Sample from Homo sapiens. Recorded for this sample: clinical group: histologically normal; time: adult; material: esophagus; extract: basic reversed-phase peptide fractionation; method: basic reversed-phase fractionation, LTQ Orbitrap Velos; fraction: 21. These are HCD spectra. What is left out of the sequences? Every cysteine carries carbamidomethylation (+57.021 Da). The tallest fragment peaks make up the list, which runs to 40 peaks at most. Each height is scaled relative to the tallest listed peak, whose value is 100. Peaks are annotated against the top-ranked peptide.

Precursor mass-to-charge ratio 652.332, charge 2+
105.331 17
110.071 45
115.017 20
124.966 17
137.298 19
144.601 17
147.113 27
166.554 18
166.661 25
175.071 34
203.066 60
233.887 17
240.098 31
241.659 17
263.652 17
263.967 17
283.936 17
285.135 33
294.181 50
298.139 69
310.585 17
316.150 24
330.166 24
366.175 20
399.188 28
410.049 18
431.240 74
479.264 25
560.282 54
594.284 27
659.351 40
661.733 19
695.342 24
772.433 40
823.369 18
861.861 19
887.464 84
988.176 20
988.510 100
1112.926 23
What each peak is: {"147.113": "y1 +K", "294.181": "y2 +F", "431.240": "y3 +H", "560.282": "y4 +E", "659.351": "y5 +V", "772.433": "y6 +L", "887.464": "y7 +D", "988.510": "y8 +T", "203.066": "b2 +DS", "316.150": "b3 +L", "298.139": "b3-H2O", "399.188": "b4-H2O", "175.071": "a2", "285.135": "internal HF", "330.166": "internal LTD", "366.175": "internal VEH", "479.264": "internal LVEH", "110.071": "imm H"}
Leading candidate: DSLTDLVEHFK
Confidence in the match: 0.99
PTMs: none
Elemental formula: C58H90N14O20
Calculated mass: 1302.6456 Da
Explained intensity: 66%
Bond coverage: 9 of 10
Protein's organism: Homo sapiens
Measured neutral mass: 1302.649 Da
Residues whose order the peaks leave open: D1-S2